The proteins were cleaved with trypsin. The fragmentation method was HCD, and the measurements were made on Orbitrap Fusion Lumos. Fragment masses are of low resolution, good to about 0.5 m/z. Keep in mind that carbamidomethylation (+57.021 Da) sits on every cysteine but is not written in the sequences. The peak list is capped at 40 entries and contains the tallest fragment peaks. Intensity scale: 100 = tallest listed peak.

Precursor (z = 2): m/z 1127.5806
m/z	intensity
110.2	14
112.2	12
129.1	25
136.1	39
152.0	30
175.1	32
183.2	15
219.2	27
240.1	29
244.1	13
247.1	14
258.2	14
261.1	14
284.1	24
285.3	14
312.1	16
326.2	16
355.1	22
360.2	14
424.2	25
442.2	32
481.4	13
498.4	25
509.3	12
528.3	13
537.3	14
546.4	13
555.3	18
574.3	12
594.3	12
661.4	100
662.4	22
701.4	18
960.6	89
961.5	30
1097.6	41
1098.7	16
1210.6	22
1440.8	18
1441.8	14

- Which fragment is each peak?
  immonium H	110.2
immonium Y	136.1
y1+	175.1
b2-H2O+	240.1
b2+	258.2
b3-H2O+	355.1
b4-H2O+	442.2
y4-NH3+	481.4
y4+	498.4
b5-H2O+	555.3
y5+	661.4
y5+ isotope	662.4
b6+	701.4
y8+	960.6
y8+ isotope	961.5
y9+	1097.6
y9+ isotope	1098.7
y10+	1210.6
y12+	1440.8
y12+ isotope	1441.8

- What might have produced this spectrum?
  EQDSLQLTELHPSDYPLLR - very likely, 90%

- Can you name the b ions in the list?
  b2 and b6.

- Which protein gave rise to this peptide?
  Ribosomal RNA large subunit methyltransferase J (rlmJ, P37634), residues 110 to 128.